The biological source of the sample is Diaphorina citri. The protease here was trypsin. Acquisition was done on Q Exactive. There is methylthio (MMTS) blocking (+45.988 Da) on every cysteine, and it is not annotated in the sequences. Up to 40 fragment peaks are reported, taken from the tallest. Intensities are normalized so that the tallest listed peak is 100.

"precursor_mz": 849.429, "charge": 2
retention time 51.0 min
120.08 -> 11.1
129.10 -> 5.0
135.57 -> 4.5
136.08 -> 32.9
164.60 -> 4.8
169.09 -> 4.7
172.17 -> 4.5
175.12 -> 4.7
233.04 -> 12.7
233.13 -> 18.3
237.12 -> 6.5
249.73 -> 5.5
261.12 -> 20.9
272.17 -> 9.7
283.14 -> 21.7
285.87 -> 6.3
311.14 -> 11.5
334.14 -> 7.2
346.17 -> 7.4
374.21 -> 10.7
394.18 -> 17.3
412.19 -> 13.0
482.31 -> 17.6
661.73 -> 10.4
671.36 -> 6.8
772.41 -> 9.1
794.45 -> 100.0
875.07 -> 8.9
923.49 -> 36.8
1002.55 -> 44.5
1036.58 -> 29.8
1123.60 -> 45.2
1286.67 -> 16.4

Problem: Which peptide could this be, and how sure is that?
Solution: YFTYSLEPSQPLPR
Confidence: 0.99
Lower-ranked matches: none

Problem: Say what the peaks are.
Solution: 120.08 = imm(F); 136.08 = imm(Y); 175.12 = y1; 272.17 = y2; 283.14 = a2; 311.14 = b2; 394.18 = b3-H2O; 412.19 = b3; 482.31 = y4; 794.45 = y7; 923.49 = y8; 1036.58 = y9; 1123.60 = y10; 1286.67 = y11

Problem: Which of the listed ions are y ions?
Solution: y1, y2, y4, y7, y8, y9, y10 and y11.

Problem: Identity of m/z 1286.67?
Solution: m/z 1286.67 is y11: the last 11 residues (YSLEPSQPLPR), charge 1+.

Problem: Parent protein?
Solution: Uncharacterized protein LOC103508190 (LOC103508190, A0A3Q0IQT6), residues 33 to 46.